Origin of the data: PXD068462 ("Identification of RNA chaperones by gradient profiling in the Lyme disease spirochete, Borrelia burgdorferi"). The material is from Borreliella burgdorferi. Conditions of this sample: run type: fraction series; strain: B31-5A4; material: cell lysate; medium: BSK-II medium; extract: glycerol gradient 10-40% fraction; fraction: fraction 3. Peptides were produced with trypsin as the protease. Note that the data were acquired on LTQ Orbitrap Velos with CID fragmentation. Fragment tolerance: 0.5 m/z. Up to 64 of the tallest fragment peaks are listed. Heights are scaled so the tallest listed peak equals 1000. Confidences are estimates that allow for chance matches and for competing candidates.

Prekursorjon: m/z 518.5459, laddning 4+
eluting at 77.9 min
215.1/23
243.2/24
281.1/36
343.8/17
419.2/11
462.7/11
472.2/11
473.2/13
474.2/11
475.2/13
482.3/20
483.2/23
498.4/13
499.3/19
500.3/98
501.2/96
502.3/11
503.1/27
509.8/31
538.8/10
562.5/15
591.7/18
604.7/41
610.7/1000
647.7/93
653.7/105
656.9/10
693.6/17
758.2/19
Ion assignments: y17^3 = 610.7; y18^3 +E = 653.7; b2 +LE = 243.2; a2 = 215.1; y18-H2O^3 or y18-NH3^3 = 647.7
Call: LEGSAVEITKLDEIKNALK 50%; LEGSAVEITKLDELKNALK 50%